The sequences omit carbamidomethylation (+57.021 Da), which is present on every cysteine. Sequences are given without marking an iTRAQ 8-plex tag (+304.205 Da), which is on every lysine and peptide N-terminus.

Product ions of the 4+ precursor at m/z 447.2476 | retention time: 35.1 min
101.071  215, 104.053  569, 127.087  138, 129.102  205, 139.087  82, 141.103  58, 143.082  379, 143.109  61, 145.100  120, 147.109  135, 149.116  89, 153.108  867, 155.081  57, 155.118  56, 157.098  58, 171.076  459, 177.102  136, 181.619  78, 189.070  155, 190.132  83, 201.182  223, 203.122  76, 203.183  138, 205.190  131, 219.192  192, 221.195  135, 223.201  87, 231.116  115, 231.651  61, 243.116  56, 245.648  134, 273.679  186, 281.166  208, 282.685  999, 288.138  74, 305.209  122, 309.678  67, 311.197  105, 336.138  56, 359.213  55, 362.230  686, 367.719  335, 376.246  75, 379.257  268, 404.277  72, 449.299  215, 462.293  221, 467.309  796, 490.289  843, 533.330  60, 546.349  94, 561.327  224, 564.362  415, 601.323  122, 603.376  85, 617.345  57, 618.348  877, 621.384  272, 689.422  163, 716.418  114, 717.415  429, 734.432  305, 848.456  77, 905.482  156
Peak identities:
- 101.07: imm(Q)
- 104.05: imm(M)
- 129.10: int(GV-CO)
- 143.08: int(P(+15.99)G-CO)
- 157.10: int(GV)
- 171.08: int(P(+15.99)G)
- 189.07: int(MG)
- 203.12: int(VM-CO)
- 231.12: int(VM)
- 282.69: y2++
- 288.14: int(GVM)
- 305.21: cleaved tag
- 311.20: y3++
- 336.14: int(MGF)
- 362.23: b1
- 367.72: y4++
- 462.29: a2
- 490.29: b2
- 533.33: a3
- 546.35: y2-H2O
- 561.33: b3
- 564.36: y2
- 601.32: b4-NH3
- 603.38: y3-H2O
- 618.35: b4
- 621.38: y3
- 689.42: a5
- 716.42: y4-H2O
- 717.42: b5
- 734.43: y4
- 848.46: b6
- 905.48: b7
Sequence: GQAGVMGFP(+15.99)GP(+15.99)K
Probability: 90%
Modifications: oxidation on P9 and oxidation on P11 | Error: -5.1 ppm | Bond coverage: 10 of 11 | Neutral mass: 1784.961 Da | Order taken from the database: P11-K12

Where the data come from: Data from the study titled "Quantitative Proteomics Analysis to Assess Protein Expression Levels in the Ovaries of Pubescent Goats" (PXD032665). The sample originates from Capra hircus. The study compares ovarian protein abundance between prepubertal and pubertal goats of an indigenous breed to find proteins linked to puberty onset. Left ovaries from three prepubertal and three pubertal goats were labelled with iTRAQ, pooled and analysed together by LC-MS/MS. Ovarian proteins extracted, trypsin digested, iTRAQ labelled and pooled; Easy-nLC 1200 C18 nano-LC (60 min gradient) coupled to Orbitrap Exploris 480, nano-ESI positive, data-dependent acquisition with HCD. Experimental condition: strain: Anhui white goat; material: ovary; itraq mix: prepubertal and pubertal ovaries. Peptides were generated by digestion with trypsin.